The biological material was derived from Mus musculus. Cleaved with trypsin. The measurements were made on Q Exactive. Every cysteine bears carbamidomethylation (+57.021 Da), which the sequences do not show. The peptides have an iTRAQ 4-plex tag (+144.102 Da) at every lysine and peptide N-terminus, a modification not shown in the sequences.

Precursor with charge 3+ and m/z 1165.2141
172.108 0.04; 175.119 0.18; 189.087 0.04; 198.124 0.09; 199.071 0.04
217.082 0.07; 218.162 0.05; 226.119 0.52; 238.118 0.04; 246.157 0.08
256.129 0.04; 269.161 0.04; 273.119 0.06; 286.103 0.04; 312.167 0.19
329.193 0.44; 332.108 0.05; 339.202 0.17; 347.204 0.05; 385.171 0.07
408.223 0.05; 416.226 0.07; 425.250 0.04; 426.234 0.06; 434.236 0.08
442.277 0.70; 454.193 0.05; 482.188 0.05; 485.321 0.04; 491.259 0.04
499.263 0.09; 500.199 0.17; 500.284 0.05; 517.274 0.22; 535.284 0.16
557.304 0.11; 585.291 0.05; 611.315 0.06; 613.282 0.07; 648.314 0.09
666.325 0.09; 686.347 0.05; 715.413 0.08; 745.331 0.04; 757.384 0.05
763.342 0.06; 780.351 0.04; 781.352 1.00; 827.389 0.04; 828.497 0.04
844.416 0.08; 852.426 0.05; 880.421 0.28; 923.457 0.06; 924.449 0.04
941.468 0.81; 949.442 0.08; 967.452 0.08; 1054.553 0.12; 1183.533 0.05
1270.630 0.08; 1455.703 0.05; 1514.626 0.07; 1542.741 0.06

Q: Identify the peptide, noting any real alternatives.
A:
1. TTSTMDVSTDSEDVPQLSGQSEIPSAEDLPGR (confidence 99%)

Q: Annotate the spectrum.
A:
175.12 y1
329.19 y3
442.28 y4
557.30 y5
686.35 y6
757.38 y7
844.42 y8
941.47 y9
1054.55 y10
1270.63 y12
1455.70 y14
1542.74 y15
246.16 b1
347.20 b2
434.24 b3
535.28 b4
666.33 b5
781.35 b6
880.42 b7
967.45 b8
1183.53 b10
1514.63 b13
312.17 y3-NH3
425.25 y4-NH3
827.39 y8-NH3
923.46 y9-H2O
924.45 y9-NH3
416.23 b3-H2O
517.27 b4-H2O
648.31 b5-H2O
763.34 b6-H2O
949.44 b8-H2O
218.16 a1
852.43 a7
189.09 internal-TS
198.12 internal-PQ-CO
199.07 internal-TD-H2O
217.08 internal-TD
226.12 internal-PQ
238.12 internal-PSA-H2O
256.13 internal-PSA
273.12 internal-SGQ
332.11 internal-DSE
339.20 internal-PQL
385.17 internal-PSAE
426.23 internal-PQLS
500.20 internal-PSAED
611.32 internal-PQLSGQ
613.28 internal-PSAEDL

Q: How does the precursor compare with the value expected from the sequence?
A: Expected m/z 1165.2130; deviation +0.9 ppm.

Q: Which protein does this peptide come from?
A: Sperm equatorial segment protein 1 (Spesp1, Q9D5A0), residues 218 to 249.